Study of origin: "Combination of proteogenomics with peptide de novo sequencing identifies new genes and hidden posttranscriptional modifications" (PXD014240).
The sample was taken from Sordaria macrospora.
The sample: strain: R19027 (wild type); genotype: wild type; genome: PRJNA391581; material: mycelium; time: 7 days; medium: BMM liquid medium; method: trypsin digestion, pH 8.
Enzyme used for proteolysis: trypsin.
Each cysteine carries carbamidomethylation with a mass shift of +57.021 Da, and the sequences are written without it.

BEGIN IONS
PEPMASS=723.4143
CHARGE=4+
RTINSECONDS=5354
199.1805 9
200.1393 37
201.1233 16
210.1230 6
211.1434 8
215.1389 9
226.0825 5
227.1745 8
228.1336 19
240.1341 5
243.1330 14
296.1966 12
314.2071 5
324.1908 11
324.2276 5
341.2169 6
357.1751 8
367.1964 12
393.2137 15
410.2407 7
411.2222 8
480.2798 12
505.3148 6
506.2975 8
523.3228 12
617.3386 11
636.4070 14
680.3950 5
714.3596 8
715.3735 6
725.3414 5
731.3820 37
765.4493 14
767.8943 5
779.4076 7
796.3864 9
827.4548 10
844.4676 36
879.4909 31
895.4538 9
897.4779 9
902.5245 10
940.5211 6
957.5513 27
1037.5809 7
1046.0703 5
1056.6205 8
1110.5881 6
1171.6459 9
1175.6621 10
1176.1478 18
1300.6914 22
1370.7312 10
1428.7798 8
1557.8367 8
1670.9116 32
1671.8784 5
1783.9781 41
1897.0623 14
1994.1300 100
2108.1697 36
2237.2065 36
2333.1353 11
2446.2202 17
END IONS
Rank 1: QVLSILENPLLLEKEDVLINHLGYK
Match probability: 99%
Formula: C133H220N32O39 | Bonds covered: 20 of 24 | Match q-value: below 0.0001 | Organism: Sordaria macrospora | Observed mass: 2889.628 Da
Peaks accounted for:
- y(17), 1994.13
- y(15), 1783.98
- y(6), 731.38
- a(2), 200.14
- y(19), 2237.21
- y(7), 844.47
- y(18), 2108.17
- y(14), 1670.91
- b(8)-H2O, 879.49
- y(8), 957.55
- y(11), 1300.69
- b(2), 228.13
- internal-LS, 201.12
- y(16), 1897.06
- internal-LE, 243.13
- b(6)-H2O, 636.41
- b(7)-H2O, 765.45
- y(4), 480.28
- internal-LSI-H2O, 296.20
- b(5)-H2O, 523.32
- y(3), 367.20
- y(5), 617.34
- b(3)-NH3, 324.19
- y(20)^2, 1175.66
- y(10), 1171.65
- internal-IL-CO, 199.18
- internal-LE-CO, 215.14
- b(4)-NH3, 411.22
- internal-PL, 211.14
- internal-IL, 227.17
- y(9), 1056.62
- internal-LEN, 357.18
- y(13), 1557.84
- y(6)-NH3, 714.36
- y(12), 1428.78
- b(4)-H2O, 410.24
- y(13)^2, 779.41
- b(2)-H2O, 210.12
- b(3), 341.22
- y(8)-NH3, 940.52
- y(19)-NH3^2, 1110.59
- y(18)-NH3^2, 1046.07
- internal-PLL, 324.23
- internal-LSI, 314.21